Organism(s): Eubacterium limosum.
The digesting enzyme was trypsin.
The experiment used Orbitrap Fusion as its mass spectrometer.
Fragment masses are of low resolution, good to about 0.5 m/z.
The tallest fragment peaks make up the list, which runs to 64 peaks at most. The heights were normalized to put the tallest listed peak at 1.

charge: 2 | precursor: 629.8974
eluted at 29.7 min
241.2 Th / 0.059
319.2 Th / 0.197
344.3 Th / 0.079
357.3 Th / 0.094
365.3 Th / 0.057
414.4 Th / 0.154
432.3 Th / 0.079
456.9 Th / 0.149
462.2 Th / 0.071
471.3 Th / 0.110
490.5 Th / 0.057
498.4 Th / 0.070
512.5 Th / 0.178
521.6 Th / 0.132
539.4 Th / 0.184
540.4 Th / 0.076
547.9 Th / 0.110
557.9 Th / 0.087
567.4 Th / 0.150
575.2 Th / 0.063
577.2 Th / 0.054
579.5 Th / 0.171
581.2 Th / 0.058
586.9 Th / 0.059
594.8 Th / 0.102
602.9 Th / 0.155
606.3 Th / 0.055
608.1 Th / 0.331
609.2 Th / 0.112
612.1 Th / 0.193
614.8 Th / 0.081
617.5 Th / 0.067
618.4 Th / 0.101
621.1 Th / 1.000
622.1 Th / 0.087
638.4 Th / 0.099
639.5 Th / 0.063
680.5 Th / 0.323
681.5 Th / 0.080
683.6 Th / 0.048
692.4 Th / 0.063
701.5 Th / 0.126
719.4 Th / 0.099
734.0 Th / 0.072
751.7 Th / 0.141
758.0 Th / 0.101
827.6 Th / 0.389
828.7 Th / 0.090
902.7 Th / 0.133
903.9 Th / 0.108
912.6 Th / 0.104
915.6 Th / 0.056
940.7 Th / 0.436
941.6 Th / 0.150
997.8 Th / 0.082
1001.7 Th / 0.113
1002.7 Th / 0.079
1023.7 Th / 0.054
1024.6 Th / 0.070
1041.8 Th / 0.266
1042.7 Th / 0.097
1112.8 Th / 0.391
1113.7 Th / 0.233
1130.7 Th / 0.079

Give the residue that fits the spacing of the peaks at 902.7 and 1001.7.
The gap amounts to 99.0; the matching residue is valine (V) at residue mass 99.1.

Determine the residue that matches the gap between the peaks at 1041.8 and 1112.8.
The distance between the peaks is 71.0, which fits the residue mass of alanine (A), 71.0.

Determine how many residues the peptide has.
It has 11 residues.

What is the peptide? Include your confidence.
{"TRVPILFLTAK": "very high, 99%"}

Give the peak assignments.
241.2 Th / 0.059 b2-NH3
319.2 Th / 0.197 y3
344.3 Th / 0.079 ?
357.3 Th / 0.094 b3
365.3 Th / 0.057 ?
414.4 Th / 0.154 y4-H2O or b7^2
432.3 Th / 0.079 y4
456.9 Th / 0.149 ?
462.2 Th / 0.071 ?
471.3 Th / 0.110 ?
490.5 Th / 0.057 ?
498.4 Th / 0.070 ?
512.5 Th / 0.178 ?
521.6 Th / 0.132 b9^2
539.4 Th / 0.184 ?
540.4 Th / 0.076 ?
547.9 Th / 0.110 ?
557.9 Th / 0.087 ?
567.4 Th / 0.150 b5
575.2 Th / 0.063 ?
577.2 Th / 0.054 ?
579.5 Th / 0.171 y5
581.2 Th / 0.058 ?
586.9 Th / 0.059 ?
594.8 Th / 0.102 ?
602.9 Th / 0.155 ?
606.3 Th / 0.055 ?
608.1 Th / 0.331 ?
609.2 Th / 0.112 ?
612.1 Th / 0.193 ?
614.8 Th / 0.081 ?
617.5 Th / 0.067 ?
618.4 Th / 0.101 ?
621.1 Th / 1.000 parent-H2O^2
622.1 Th / 0.087 ?
638.4 Th / 0.099 ?
639.5 Th / 0.063 ?
680.5 Th / 0.323 b6
681.5 Th / 0.080 b6+i
683.6 Th / 0.048 ?
692.4 Th / 0.063 y6
701.5 Th / 0.126 ?
719.4 Th / 0.099 ?
734.0 Th / 0.072 ?
751.7 Th / 0.141 ?
758.0 Th / 0.101 ?
827.6 Th / 0.389 b7
828.7 Th / 0.090 b7+i
902.7 Th / 0.133 y8
903.9 Th / 0.108 ?
912.6 Th / 0.104 ?
915.6 Th / 0.056 ?
940.7 Th / 0.436 b8
941.6 Th / 0.150 b8+i
997.8 Th / 0.082 ?
1001.7 Th / 0.113 y9
1002.7 Th / 0.079 y9+i
1023.7 Th / 0.054 b9-H2O
1024.6 Th / 0.070 ?
1041.8 Th / 0.266 b9
1042.7 Th / 0.097 b9+i
1112.8 Th / 0.391 b10
1113.7 Th / 0.233 b10+i
1130.7 Th / 0.079 ?